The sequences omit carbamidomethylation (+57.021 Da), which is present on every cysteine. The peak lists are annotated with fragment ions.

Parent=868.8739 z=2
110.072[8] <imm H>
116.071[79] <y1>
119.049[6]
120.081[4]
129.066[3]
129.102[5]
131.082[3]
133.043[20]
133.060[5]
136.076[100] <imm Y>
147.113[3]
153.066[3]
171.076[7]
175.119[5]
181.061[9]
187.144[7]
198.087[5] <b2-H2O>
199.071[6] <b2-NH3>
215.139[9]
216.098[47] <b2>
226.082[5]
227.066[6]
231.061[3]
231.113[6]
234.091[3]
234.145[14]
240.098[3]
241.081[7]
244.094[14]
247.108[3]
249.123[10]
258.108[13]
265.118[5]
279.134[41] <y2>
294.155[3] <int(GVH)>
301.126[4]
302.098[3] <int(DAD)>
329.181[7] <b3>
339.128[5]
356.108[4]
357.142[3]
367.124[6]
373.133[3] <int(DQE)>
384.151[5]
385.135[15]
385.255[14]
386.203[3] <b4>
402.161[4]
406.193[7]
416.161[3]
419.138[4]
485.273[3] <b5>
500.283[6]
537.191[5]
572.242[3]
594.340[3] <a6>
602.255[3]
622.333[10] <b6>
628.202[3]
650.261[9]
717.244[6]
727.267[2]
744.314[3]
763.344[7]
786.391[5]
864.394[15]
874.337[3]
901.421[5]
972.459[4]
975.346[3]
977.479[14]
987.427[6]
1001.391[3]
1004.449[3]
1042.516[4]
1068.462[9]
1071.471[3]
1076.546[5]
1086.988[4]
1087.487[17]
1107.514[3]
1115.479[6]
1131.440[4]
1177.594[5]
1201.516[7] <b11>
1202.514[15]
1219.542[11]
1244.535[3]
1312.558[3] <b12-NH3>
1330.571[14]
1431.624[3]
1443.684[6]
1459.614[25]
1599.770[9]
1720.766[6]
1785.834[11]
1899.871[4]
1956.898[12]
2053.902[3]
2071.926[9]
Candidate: SQLGVHYDADDQEYP, probability 98%
Modifications: none
Formula: C75H105N19O29
Error: +0.4 ppm
Explained intensity: 37%
Bonds covered: 8 of 14
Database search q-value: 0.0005
Source protein: Trans-1,2-dihydrobenzene-1,2-diol dehydrogenase (LOC118272158, A0A9R0D8E2)
Residues: 323-337
Organism: Spodoptera frugiperda
Neutral mass: 1735.733 Da
Residues whose order the peaks leave open: S1-Q2, Y7-D11, Q12-E13

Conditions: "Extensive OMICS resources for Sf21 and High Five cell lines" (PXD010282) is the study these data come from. Species listed for the study: Spodoptera frugiperda and Trichoplusia ni. Sample conditions: strain: Sf21; material: cells; extract: tryptic peptides, high pH reversed-phase prefractionated; method: MaxQuant Andromeda peak list, HCD FTMS. Proteins were subjected to digestion with trypsin. Fragment peaks have been charge-reduced to 1+ wherever their charge could be determined.